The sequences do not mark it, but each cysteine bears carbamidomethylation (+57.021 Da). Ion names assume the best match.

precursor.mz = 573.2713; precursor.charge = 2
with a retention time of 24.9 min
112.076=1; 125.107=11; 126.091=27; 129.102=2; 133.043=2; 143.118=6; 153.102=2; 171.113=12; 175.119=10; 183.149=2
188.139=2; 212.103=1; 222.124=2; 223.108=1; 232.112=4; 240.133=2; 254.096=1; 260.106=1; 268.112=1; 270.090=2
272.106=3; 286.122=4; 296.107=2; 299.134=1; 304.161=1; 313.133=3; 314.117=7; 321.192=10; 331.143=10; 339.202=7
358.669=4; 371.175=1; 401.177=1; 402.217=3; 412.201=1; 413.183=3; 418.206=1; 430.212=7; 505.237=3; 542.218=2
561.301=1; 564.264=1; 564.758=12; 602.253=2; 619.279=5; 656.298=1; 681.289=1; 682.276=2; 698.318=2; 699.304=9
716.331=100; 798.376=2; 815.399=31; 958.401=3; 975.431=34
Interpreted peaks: 175.119 y1, 304.161 y2, 418.206 y3, 505.237 y4, 619.279 y5, 716.331 y6, 358.669 y6++, 815.399 y7, 975.431 y8, 171.113 b1, 331.143 b2, 430.212 b3, 401.177 y3-NH3, 602.253 y5-NH3, 698.318 y6-H2O, 699.304 y6-NH3, 798.376 y7-NH3, 958.401 y8-NH3, 313.133 b2-H2O, 314.117 b2-NH3, 412.201 b3-H2O, 413.183 b3-NH3, 143.118 a1, 402.217 a3, 564.264 precursor-H2O++, 564.758 precursor-NH3++, 212.103 int. PN, 232.112 int. CV-CO, 260.106 int. CV, 299.134 int. PNS, 542.218 int. PNSNE, 133.043 imm C(cam)
ID: (ac)-KCVPNSNER 99%
Calculated monoisotopic mass: 1144.5295 Da
Error: -1.3 ppm
Bond coverage: 8 of 8
Organism: Homo sapiens
Precursor neutral mass: 1144.528 Da
Order taken from the database: none

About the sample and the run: Material from Homo sapiens was analysed. Acquired with HCD fragmentation.